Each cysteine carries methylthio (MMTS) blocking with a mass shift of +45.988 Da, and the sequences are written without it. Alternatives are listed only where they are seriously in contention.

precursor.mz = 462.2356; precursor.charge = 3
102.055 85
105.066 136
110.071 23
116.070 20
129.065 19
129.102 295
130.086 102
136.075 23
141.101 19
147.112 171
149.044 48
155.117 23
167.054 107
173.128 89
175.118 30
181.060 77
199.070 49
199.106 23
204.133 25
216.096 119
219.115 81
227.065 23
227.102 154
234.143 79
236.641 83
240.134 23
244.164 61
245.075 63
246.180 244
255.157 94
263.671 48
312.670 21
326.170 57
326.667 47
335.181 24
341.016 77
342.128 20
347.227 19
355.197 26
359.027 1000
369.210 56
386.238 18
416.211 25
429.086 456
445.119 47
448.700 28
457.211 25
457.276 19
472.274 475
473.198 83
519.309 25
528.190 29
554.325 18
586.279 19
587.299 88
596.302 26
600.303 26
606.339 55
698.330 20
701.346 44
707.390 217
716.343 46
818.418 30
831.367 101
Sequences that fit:
1. KKEPADEDPEVK [99%]
Monoisotopic mass: 1383.6882 Da | Error: -2.3 ppm | Share of listed intensity explained: 36%
Matched peaks:
y1	147.11
y2	246.18
y4	472.27
y4++	236.64
y5	587.30
y6	716.34
y7	831.37
b2++	129.10
b3	386.24
b5	554.33
b6++	335.18
b8++	457.21
y1-NH3	130.09
y6-H2O	698.33
b3-NH3	369.21
b6-NH3++	326.67
b8-NH3++	448.70
PEV internal	326.17
EDP internal	342.13
KEP internal	355.20
PADED internal	528.19
immonium E	102.06
Looks chimeric with: SQTSTALSK/2 at m/z 461.75, with b2 216.10, y2 234.14, y3 347.23, y5 519.31, y6 606.34, y7 707.39

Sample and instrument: The sample originates from Saccharomyces cerevisiae. Protease: trypsin. The instrument used was Q Exactive.